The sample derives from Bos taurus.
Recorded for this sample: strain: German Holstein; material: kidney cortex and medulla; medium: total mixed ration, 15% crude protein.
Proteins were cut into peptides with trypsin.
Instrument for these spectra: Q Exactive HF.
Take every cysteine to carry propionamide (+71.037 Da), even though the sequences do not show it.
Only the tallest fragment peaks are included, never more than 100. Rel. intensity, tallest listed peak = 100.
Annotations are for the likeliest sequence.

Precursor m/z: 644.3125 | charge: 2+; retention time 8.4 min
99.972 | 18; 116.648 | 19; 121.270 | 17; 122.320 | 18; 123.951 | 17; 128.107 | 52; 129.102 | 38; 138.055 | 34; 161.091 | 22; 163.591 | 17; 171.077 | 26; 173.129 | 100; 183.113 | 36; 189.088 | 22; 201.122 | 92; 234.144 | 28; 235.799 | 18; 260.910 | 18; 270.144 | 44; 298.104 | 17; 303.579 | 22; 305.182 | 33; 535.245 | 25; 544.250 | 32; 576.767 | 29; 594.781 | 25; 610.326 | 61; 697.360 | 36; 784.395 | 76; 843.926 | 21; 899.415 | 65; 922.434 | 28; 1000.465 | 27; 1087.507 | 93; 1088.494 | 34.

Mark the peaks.
234.144 [y2 +SK]; 305.182 [y3 +A]; 610.326 [y6 +PAH]; 697.360 [y7 +S]; 784.395 [y8 +S]; 899.415 [y9 +D]; 1000.465 [y10 +T]; 1087.507 [y11 +S]; 544.250 [y11++]; 594.781 [y12++ +T]; 201.122 [b2 +VT]; 129.102 [y1-H2O]; 535.245 [y11-H2O++]; 183.113 [b2-H2O]; 270.144 [b3-H2O]; 173.129 [a2]; 161.091 [internal-TS-CO]; 171.077 [internal-TS-H2O]; 189.088 [internal-TS]

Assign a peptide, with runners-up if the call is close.
* VTSTDSSPAHASK | 99%

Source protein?
Acyl-CoA dehydrogenase family member 10 (LOC511425, A0AAA9TJ26), residues 699 to 711; it is shared, with other genes numbering 1.

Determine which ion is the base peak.
m/z 173.129: a2, the first 2 residues (VT), charge 1+, minus CO.

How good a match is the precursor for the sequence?
Error +0.1 ppm vs. calculated m/z 644.3124.